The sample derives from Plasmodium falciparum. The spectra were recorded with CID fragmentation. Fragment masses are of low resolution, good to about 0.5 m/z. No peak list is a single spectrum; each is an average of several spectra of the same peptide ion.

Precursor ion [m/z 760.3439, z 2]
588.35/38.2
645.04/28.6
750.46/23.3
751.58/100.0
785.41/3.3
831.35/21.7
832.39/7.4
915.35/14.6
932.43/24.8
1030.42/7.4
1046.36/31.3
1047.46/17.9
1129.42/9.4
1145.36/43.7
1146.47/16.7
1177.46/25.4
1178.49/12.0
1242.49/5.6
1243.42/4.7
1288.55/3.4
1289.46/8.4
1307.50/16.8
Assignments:
m/z 588.35: y5
m/z 751.58: prec-H2O^2
m/z 785.41: b7-H2O
m/z 831.35: y7
m/z 832.39: y7 M+1
m/z 915.35: b8-NH3 or y8-NH3
m/z 932.43: y8 or b8
m/z 1046.36: y9 or b9
m/z 1145.36: b10
m/z 1146.47: b10 M+1
m/z 1177.46: y10
m/z 1178.49: y10 M+1
m/z 1242.49: b11-NH3
m/z 1243.42: b11-NH3 M+1
m/z 1288.55: y11-H2O
m/z 1289.46: y11-NH3
Proposed peptide: NVEMNTNENVNNK, probability 0.99
Molecular formula: C59H98N20O25S
Theoretical neutral mass: 1518.6733 Da
Intensity explained: 78%